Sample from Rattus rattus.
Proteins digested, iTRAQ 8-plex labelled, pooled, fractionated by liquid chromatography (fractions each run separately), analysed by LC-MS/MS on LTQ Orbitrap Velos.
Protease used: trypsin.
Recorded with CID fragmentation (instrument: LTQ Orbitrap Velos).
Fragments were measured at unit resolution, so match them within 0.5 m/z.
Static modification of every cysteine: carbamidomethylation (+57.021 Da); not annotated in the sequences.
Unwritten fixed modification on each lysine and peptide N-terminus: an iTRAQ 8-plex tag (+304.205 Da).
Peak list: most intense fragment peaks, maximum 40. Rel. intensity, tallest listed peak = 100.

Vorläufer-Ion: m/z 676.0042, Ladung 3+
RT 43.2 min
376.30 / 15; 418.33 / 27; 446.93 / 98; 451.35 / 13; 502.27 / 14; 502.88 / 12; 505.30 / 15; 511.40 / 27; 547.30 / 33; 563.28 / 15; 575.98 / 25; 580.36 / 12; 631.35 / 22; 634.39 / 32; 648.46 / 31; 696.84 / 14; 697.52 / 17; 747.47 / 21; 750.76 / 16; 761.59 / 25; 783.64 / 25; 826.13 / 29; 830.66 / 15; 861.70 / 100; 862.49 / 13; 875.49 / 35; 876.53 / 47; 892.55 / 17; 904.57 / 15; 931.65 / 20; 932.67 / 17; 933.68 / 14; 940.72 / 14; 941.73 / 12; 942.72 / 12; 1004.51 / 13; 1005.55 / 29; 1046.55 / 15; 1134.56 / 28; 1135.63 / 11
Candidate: AEELEEEPFTERSR [99%]
Calculated mass: 2024.9958 Da
Precursor error: -2.5 ppm
Share of listed intensity explained: 62%
Bonds covered: 10 of 13
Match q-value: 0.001
Fragment assignments:
376.30,b1
418.33,y3
446.93,y7++
505.30,b2
511.40,y8++
547.30,y4
575.98,y9++
631.35,y5-NH3 or y10-H2O++
634.39,b3
648.46,y5
696.84,y11++
747.47,b4
761.59,y12++
826.13,y13++
875.49,y7-NH3
876.53,b5
892.55,y7
1004.51,y8-NH3
1005.55,b6
1134.56,b7
1135.63,b7 13C